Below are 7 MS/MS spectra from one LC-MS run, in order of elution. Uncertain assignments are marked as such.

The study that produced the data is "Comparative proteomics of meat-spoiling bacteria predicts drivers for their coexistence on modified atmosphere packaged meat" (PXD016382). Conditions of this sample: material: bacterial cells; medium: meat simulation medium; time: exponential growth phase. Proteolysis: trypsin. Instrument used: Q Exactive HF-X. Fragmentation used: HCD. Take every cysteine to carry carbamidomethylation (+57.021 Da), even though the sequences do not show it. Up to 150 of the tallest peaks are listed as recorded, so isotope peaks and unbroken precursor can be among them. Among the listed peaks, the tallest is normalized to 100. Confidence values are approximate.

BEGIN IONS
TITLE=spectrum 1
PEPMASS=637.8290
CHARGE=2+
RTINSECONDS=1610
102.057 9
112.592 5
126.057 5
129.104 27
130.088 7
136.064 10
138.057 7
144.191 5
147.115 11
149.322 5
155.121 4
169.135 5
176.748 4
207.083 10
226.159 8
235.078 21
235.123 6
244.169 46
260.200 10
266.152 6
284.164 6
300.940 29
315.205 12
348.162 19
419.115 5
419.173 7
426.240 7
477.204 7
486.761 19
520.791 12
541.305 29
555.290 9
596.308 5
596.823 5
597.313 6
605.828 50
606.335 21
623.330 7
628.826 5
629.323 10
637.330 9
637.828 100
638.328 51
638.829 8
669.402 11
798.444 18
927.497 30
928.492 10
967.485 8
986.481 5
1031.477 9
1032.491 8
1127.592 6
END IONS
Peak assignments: y(1) +K = 147.115, y(2) +P = 244.169, y(3) +A = 315.205, y(5) +PE = 541.305, y(6) +K = 669.402, y(7) +E = 798.444, y(8) +E = 927.497, y(9)^2 +I = 520.791, y(10) +S = 1127.592, b(2) +M[+15.9949]S = 235.078, b(3) +I = 348.162, b(4) +E = 477.204, b(9) = 1031.477, y(1)-H2O = 129.104, y(1)-NH3 = 130.088, y(2)-H2O = 226.159, y(4)-H2O = 426.240, b(3)-CH4SO = 284.164, b(9)-CH4SO = 967.485, a(2) = 207.083, precursor-CH4SO^2 = 605.828, precursor-H2O^2 = 628.826, precursor-NH3^2 = 629.323, precursor^2 = 637.828, imm E = 102.057, precursor^2 13C = 638.328, precursor^2 13C2 = 638.829, y(8) 13C = 928.492
Proposed peptide: M[+15.9949]SIEEKPEAPK
Confidence in the match: very strong
Share of listed intensity explained: 73% | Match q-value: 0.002 | Protein: Glucose-1-phosphate thymidylyltransferase (rfbA, A0A2R7ZXY9) | Residues the ladder does not order: P7-E8

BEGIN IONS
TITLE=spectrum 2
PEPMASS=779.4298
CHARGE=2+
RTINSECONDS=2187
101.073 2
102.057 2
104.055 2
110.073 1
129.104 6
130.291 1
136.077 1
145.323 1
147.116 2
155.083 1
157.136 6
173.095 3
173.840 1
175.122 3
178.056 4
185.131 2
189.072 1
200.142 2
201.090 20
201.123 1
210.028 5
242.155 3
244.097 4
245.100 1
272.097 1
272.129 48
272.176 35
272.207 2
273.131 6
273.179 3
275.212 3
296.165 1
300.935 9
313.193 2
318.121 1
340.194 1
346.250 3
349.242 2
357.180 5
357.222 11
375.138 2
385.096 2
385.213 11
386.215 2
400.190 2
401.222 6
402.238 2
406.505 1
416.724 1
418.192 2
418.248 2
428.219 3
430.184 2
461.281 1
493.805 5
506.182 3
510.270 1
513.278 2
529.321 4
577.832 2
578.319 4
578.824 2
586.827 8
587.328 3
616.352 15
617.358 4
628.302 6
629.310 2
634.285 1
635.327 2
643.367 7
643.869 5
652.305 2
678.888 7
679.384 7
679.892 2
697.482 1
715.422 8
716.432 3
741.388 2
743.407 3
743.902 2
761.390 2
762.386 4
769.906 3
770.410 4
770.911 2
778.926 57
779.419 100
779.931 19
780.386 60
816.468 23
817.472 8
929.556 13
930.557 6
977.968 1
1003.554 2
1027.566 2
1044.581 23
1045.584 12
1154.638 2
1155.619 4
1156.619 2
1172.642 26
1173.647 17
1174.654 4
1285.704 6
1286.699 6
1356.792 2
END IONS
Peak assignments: y(1) +R = 175.122, y(2) +P = 272.176, y(3) +E = 401.222, y(4) +K = 529.321, y(5) +S = 616.352, y(6) +V = 715.422, y(7) +T = 816.468, y(8) +I = 929.556, y(9) +D = 1044.581, y(10) +Q = 1172.642, y(10)^2 = 586.827, y(11)^2 +I = 643.367, y(12)^2 +A = 678.888, y(13)^2 +E = 743.407, b(2) +AE = 201.090, b(3) +A = 272.129, b(4) +I = 385.213, b(5) +Q = 513.278, b(6) +D = 628.302, b(7) +I = 741.388, y(9)-NH3 = 1027.566, y(10)-H2O = 1154.638, y(10)-NH3 = 1155.619, y(10)-NH3^2 = 578.319, a(2) = 173.095, precursor-NH3^2 = 770.410, precursor^2 = 778.926, int(AI-CO) = 157.136, int(AI) = 185.131, int(IQ) = 242.155, int(QD) = 244.097, int(AIQ) = 313.193, int(IQD) = 357.180, int(AIQD) = 428.219, imm Q = 101.073, imm E = 102.057, int(QD) 13C = 245.100, b(3) 13C = 273.131, y(2) 13C = 273.179, b(4) 13C = 386.215, y(10)-NH3^2 13C = 578.824, y(10)^2 13C = 587.328, y(5) 13C = 617.358, b(6) 13C = 629.310, y(11)^2 13C = 643.869, y(12)^2 13C = 679.384, y(6) 13C = 716.432, y(13)^2 13C = 743.902, precursor-NH3^2 13C = 770.911, y(7) 13C = 817.472, y(8) 13C = 930.557, y(9) 13C = 1045.584, y(10)-NH3 13C = 1156.619, y(10) 13C = 1173.647, y(10) 13C2 = 1174.654
Proposed peptide: AEAIQDITVSKEPR via the M+1 peak
Confidence in the match: very strong
Share of listed intensity explained: 60% | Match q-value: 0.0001 | Protein: DNA repair protein RadA (radA, A0A5F0MG94) | Residues the ladder does not order: none

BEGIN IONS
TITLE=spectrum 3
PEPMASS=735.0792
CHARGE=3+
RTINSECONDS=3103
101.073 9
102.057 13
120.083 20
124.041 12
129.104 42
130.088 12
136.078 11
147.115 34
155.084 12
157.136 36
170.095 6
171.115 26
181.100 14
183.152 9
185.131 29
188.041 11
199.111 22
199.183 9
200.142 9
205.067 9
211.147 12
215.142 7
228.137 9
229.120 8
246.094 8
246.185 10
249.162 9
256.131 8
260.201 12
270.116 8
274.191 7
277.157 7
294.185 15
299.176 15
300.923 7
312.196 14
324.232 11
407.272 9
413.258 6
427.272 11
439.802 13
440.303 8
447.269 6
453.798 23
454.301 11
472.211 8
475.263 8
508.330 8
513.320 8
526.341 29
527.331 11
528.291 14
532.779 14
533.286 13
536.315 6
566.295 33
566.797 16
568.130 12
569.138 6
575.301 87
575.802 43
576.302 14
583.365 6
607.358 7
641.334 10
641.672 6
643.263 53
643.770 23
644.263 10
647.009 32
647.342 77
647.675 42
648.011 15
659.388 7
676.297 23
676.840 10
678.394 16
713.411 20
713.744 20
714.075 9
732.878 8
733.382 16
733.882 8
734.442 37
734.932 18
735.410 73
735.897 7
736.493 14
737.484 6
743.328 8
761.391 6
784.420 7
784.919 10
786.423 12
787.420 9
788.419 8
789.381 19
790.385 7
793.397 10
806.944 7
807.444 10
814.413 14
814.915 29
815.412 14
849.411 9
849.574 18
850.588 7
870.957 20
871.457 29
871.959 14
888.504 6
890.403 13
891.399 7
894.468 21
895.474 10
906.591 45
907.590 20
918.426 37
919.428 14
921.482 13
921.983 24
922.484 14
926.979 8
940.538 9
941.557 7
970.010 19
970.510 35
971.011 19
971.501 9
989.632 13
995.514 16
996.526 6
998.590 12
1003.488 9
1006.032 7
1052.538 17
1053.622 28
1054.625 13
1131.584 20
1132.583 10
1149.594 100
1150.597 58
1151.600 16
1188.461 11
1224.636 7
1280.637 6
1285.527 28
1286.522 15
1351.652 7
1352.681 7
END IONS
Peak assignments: y(1) +K = 147.115, y(2) +I = 260.201, y(3) +F = 407.272, y(4) +E = 536.315, y(5) +A = 607.358, y(6) +A = 678.394, y(8) +TD = 894.468, y(9) +T = 995.514, y(10) +G = 1052.538, y(11) +P = 1149.594, y(11)^2 = 575.301, b(2) +IG = 171.115, b(3) +Q = 299.176, b(4) +K = 427.272, b(5) +V = 526.341, b(8) +PLL = 849.574, b(9) +G = 906.591, b(9)^2 = 453.798, b(10) +M[+15.9949] = 1053.622, y(1)-H2O = 129.104, y(1)-NH3 = 130.088, y(11)-H2O = 1131.584, y(11)-H2O^2 = 566.295, b(5)-H2O = 508.330, b(10)-CH4SO = 989.632, precursor-CH4SO^3 = 713.411, int(PGT) = 256.131, int(PLL) = 324.232, int(GQKV) = 413.258, int(PGTTD) = 472.211, int(PLLGM[+15.9949]) = 528.291, imm Q = 101.073, imm E = 102.057, imm F = 120.083, b(9)^2 13C = 454.301, y(11)-H2O^2 13C = 566.797, y(11)^2 13C = 575.802, y(11)^2 13C2 = 576.302, precursor-CH4SO^3 13C = 713.744, precursor-CH4SO^3 13C2 = 714.075, y(8) 13C = 895.474, b(9) 13C = 907.590, y(9) 13C = 996.526, b(10) 13C = 1054.625, y(11)-H2O 13C = 1132.583, y(11) 13C = 1150.597, y(11) 13C2 = 1151.600
Proposed peptide: IGQKVPLLGM[+15.9949]PGTTDAAEFIK via the M+1 peak
Confidence in the match: very strong
Share of listed intensity explained: 40% | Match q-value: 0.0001 | Protein: Probable succinyl-diaminopimelate desuccinylase (CKN69_00170, A0A7Z8G6Y6) | Residues the ladder does not order: I1-G2, P6-L8, T14-D15

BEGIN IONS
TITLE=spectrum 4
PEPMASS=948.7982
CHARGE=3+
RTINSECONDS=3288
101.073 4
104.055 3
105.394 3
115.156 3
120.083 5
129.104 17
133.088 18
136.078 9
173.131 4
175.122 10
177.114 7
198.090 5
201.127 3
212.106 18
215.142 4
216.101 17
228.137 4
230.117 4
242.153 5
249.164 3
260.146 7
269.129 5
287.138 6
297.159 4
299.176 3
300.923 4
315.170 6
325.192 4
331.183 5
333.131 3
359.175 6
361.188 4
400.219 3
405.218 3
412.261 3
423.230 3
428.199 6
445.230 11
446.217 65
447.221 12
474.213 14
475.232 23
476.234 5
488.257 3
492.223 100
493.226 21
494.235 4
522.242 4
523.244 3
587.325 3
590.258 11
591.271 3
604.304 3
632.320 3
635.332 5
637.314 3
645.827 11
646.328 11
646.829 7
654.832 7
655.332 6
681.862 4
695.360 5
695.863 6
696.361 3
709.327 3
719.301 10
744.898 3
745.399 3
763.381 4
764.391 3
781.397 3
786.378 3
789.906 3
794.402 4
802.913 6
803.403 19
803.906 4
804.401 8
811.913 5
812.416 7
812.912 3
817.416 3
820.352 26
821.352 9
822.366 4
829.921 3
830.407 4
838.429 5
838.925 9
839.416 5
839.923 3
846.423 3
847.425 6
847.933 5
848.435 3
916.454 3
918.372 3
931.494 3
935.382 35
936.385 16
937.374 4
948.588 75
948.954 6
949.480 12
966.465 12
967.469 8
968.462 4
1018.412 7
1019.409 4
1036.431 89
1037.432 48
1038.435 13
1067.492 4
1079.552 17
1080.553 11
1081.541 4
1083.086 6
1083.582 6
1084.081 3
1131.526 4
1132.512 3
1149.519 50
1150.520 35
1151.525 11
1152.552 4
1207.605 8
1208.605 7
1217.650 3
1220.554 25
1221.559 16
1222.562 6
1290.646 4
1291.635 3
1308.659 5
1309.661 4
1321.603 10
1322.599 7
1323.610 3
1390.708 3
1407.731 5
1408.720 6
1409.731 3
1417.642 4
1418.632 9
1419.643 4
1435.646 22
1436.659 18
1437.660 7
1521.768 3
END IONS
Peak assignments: y(1) +R = 175.122, y(3) +GE = 361.188, y(4) +N = 475.232, y(5) +D = 590.258, y(6) +E = 719.301, y(7) +T = 820.352, y(8) +D = 935.382, y(9) +T = 1036.431, y(10) +I = 1149.519, y(11) +A = 1220.554, y(12) +T = 1321.603, y(13) +N = 1435.646, b(2) +MK = 260.146, b(3) +A = 331.183, b(4) +N = 445.230, b(8) = 966.465, b(9) +I = 1079.552, b(10) +Q = 1207.605, b(10)^2 = 604.304, b(11) +T = 1308.659, b(11)^2 = 654.832, b(12) +V = 1407.731, b(13) +N = 1521.768, b(14)^2 +T = 811.913, b(15)^2 +A = 847.425, y(2)-NH3 = 287.138, y(9)-H2O = 1018.412, y(13)-H2O = 1417.642, y(13)-NH3 = 1418.632, y(13)-H2O^2 = 709.327, b(4)-NH3 = 428.199, b(7)-NH3 = 786.378, b(11)-H2O = 1290.646, b(11)-H2O^2 = 645.827, b(11)-NH3^2 = 646.328, b(12)-NH3 = 1390.708, b(12)-H2O^2 = 695.360, b(14)-H2O^2 = 802.913, b(14)-NH3^2 = 803.403, b(15)-H2O^2 = 838.429, b(15)-NH3^2 = 838.925, int(TV-CO) = 173.131, int(NT-H2O) = 198.090, int(TV) = 201.127, int(NP) = 212.106, int(IT) = 215.142, int(NT) = 216.101, int(QT) = 230.117, int(IQ) = 242.153, int(TVN-H2O) = 297.159, int(TVN) = 315.170, int(PNF) = 359.175, int(YIQ) = 405.218, int(PNFY) = 522.242, int(PNFYIQ) = 763.381, imm Q = 101.073, imm M = 104.055, imm F = 120.083, imm Y = 136.078, y(4) 13C = 476.234, int(PNFY) 13C = 523.244, b(11)-NH3^2 13C = 646.829, b(11)^2 13C = 655.332, b(12)-H2O^2 13C = 695.863, b(12)-H2O^2 13C2 = 696.361, int(PNFYIQ) 13C = 764.391, b(14)-NH3^2 13C = 803.906, b(14)-NH3^2 13C2 = 804.401, b(14)^2 13C = 812.416, b(14)^2 13C2 = 812.912, y(7) 13C = 821.352, b(15)^2 13C = 847.933, b(15)^2 13C2 = 848.435, y(8) 13C = 936.385, b(8) 13C = 967.469, y(9)-H2O 13C = 1019.409, y(9) 13C = 1037.432, y(9) 13C2 = 1038.435, b(9) 13C = 1080.553, y(10) 13C = 1150.520, y(10) 13C2 = 1151.525, b(10) 13C = 1208.605, y(11) 13C = 1221.559, y(11) 13C2 = 1222.562, b(11) 13C = 1309.661, y(12) 13C = 1322.599, y(12) 13C2 = 1323.610, y(13)-NH3 13C = 1419.643, y(13) 13C = 1436.659, y(13) 13C2 = 1437.660
Proposed peptide: MKANPNFYIQTVNTAITDTEDNGER via the M+2 peak
Confidence in the match: very strong
Share of listed intensity explained: 64% | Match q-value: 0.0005 | Residues the ladder does not order: M1-K2, P5-Y8, G23-E24

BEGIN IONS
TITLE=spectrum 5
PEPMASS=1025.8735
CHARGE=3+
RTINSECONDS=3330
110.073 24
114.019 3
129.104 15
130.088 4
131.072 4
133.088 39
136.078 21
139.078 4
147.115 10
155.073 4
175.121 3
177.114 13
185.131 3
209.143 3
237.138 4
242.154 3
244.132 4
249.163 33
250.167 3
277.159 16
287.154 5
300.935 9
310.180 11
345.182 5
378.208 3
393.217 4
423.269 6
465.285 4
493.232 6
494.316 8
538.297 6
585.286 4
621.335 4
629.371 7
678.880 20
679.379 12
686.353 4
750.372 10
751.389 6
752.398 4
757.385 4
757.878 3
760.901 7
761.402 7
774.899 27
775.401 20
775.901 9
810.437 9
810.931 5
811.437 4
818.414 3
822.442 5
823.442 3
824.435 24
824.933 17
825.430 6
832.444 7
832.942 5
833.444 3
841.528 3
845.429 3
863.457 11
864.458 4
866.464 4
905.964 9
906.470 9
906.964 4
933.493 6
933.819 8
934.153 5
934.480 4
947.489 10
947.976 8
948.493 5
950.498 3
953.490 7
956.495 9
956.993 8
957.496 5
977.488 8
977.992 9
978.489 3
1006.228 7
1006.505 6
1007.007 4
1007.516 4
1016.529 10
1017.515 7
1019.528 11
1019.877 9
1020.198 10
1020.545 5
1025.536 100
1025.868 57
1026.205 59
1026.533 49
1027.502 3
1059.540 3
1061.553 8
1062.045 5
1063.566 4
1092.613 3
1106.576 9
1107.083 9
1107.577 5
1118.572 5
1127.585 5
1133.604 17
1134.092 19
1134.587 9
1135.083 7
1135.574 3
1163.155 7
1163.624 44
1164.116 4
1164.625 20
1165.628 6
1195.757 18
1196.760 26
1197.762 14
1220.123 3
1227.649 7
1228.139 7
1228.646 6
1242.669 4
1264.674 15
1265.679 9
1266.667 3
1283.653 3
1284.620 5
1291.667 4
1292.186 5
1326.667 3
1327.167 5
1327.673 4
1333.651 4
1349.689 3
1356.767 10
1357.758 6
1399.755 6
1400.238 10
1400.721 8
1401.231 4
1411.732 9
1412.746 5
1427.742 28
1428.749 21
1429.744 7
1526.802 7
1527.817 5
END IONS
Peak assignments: y(1) +K = 147.115, y(2) +Y = 310.180, y(3) +L = 423.269, y(4) +D = 538.297, y(7) +ANV = 822.442, y(8) +M = 953.490, y(10) +PI = 1163.624, y(11) +T = 1264.674, y(12) +Y = 1427.742, y(13) +V = 1526.802, y(14)^2 +H = 832.444, y(17)^2 +GYQ = 1006.505, y(19)^2 +SL = 1106.576, y(21)^2 +EI = 1227.649, y(22)^2 +K = 1291.667, b(2) +YI = 277.159, b(3) +T = 378.208, b(4) +D = 493.232, b(5) +K = 621.335, b(6) +E = 750.372, b(7) +I = 863.457, b(8) +S = 950.498, b(9) +L = 1063.566, b(11) +GY = 1283.653, b(12) +Q = 1411.732, b(13)^2 +H = 774.899, b(14)^2 +V = 824.435, b(15)^2 +Y = 905.964, b(16)^2 +T = 956.495, b(18)^2 +PI = 1061.553, b(23)^2 = 1326.667, y(1)-H2O = 129.104, y(1)-NH3 = 130.088, b(16)-H2O^2 = 947.489, b(16)-NH3^2 = 947.976, b(19)-NH3^2 = 1118.572, a(2) = 249.163, precursor-H2O^3 = 1019.528, precursor-NH3^3 = 1019.877, precursor^3 = 1025.536, int(HV-CO) = 209.143, int(HV) = 237.138, int(DK) = 244.132, int(TDK) = 345.182, imm H = 110.073, imm Y = 136.078, a(2) 13C = 250.167, b(13)^2 13C = 775.401, b(13)^2 13C2 = 775.901, y(7) 13C = 823.442, b(14)^2 13C = 824.933, b(14)^2 13C2 = 825.430, y(14)^2 13C = 832.942, y(14)^2 13C2 = 833.444, b(7) 13C = 864.458, b(15)^2 13C = 906.470, b(15)^2 13C2 = 906.964, b(16)^2 13C = 956.993, b(16)^2 13C2 = 957.496, y(17)^2 13C = 1007.007, y(17)^2 13C2 = 1007.516, precursor^3 13C = 1025.868, precursor^3 13C2 = 1026.205, precursor^3 13C3 = 1026.533, b(18)^2 13C = 1062.045, y(19)^2 13C = 1107.083, y(19)^2 13C2 = 1107.577, y(10) 13C = 1164.625, y(10) 13C2 = 1165.628, y(11) 13C = 1265.679, b(23)^2 13C = 1327.167, b(23)^2 13C2 = 1327.673, b(12) 13C = 1412.746, y(12) 13C = 1428.749, y(12) 13C2 = 1429.744, y(13) 13C = 1527.817
Proposed peptide: YITDKEISLGYQHVYTPIMANVDLYK via the M+1 peak
Confidence in the match: very strong
Share of listed intensity explained: 64% | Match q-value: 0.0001 | Protein: Threonine--tRNA ligase (thrS, A0A2R7ZZW9) | Residues the ladder does not order: Y1-I2, G10-Y11, P17-I18, A20-V22

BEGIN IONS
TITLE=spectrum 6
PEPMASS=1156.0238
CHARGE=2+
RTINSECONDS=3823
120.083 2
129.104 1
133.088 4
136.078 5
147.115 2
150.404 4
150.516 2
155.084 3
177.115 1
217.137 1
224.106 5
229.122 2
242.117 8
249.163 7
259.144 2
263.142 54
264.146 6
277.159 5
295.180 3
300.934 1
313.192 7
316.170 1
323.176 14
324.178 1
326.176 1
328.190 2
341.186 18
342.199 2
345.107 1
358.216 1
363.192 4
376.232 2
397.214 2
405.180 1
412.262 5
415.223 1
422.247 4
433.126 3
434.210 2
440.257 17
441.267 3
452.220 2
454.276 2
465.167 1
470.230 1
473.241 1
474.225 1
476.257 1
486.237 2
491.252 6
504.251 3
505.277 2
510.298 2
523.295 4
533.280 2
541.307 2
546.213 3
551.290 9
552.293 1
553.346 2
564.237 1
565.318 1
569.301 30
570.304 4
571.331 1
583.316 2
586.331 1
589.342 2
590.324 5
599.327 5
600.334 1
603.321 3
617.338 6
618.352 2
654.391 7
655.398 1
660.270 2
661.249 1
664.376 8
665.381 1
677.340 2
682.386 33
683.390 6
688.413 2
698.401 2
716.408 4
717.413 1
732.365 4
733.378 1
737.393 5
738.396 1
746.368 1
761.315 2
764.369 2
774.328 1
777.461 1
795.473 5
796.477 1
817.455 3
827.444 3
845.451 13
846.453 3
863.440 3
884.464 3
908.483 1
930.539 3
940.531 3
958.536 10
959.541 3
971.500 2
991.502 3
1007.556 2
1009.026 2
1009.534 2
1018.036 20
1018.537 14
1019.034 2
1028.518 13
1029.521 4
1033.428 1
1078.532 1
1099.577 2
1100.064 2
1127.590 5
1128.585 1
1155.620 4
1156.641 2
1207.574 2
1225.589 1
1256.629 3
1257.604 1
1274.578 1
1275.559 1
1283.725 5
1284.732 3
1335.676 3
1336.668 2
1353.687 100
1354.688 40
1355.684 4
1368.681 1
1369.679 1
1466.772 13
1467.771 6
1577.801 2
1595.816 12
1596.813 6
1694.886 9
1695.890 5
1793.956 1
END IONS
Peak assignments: y(2) +PF = 263.142, y(4) +DL = 491.252, b(3) +NDD = 345.107, b(6) +PFA = 660.270, b(7) +T = 761.315, b(10) +SGQ = 1033.428, b(12) +QI = 1274.578, y(4)-H2O = 473.241, imm F = 120.083, y(2) 13C = 264.146
Proposed peptide: NDDPFATSGQQIDISDDDLPF via the M+1 peak
Confidence in the match: weak

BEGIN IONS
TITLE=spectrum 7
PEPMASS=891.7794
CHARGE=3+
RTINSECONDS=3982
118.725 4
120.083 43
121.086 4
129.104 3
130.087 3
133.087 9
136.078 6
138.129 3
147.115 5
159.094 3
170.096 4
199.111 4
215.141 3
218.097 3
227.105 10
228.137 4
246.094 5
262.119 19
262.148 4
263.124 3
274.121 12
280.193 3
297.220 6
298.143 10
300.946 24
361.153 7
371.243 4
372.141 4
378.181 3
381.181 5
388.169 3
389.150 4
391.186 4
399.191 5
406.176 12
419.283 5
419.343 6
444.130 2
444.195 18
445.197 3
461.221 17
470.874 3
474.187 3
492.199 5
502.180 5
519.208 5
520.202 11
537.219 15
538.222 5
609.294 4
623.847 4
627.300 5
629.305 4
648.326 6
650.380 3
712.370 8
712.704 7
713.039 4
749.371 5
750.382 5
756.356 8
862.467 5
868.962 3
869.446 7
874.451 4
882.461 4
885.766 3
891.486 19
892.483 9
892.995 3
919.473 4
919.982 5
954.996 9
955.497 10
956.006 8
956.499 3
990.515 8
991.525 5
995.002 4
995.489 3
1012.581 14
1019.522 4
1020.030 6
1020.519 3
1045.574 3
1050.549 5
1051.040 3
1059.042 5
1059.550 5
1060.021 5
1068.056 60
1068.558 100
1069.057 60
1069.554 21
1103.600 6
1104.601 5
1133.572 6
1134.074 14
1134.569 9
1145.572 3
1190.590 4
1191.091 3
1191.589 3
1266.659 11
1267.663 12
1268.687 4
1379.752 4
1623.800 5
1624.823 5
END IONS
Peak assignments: y(1) +K = 147.115, y(3) +ED = 391.186, y(5) +KE = 648.326, y(6) +T = 749.371, y(7) +L = 862.467, y(8) +Q = 990.515, y(9) +I = 1103.600, y(10) +Y = 1266.659, y(11) +I = 1379.752, y(13) +DE = 1623.800, y(14)^2 +L = 868.962, y(15)^2 +T = 919.473, y(16)^2 +A = 954.996, y(17)^2 +E = 1019.522, y(18)^2 +P = 1068.056, y(19)^2 +M = 1133.572, y(20)^2 +N = 1190.590, b(4) = 406.176, b(5) +M = 537.219, y(1)-H2O = 129.104, y(1)-NH3 = 130.087, y(18)-H2O^2 = 1059.042, b(3)-H2O = 274.121, b(4)-H2O = 388.169, b(4)-NH3 = 389.150, b(5)-H2O = 519.208, a(4) = 378.181, int(PEA) = 298.143, int(PEAT) = 399.191, int(PEATLD) = 627.300, imm F = 120.083, imm Y = 136.078, imm F 13C = 121.086, b(5) 13C = 538.222, y(15)^2 13C = 919.982, y(16)^2 13C = 955.497, y(16)^2 13C2 = 956.006, y(8) 13C = 991.525, y(17)^2 13C = 1020.030, y(18)-H2O^2 13C = 1059.550, y(18)^2 13C = 1068.558, y(18)^2 13C2 = 1069.057, y(18)^2 13C3 = 1069.554, y(9) 13C = 1104.601, y(19)^2 13C = 1134.074, y(19)^2 13C2 = 1134.569, y(20)^2 13C = 1191.091, y(20)^2 13C2 = 1191.589, y(10) 13C = 1267.663
Proposed peptide: GSFNMPEATLDEIYIQLTKEEDK via the M+2 peak
Confidence in the match: very strong
Share of listed intensity explained: 61% | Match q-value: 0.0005 | Protein: ABC transporter ATP-binding protein (CKN69_08440, A0A7Z8G547) | Residues the ladder does not order: G1-F3, D11-E12, K19-E20, E21-D22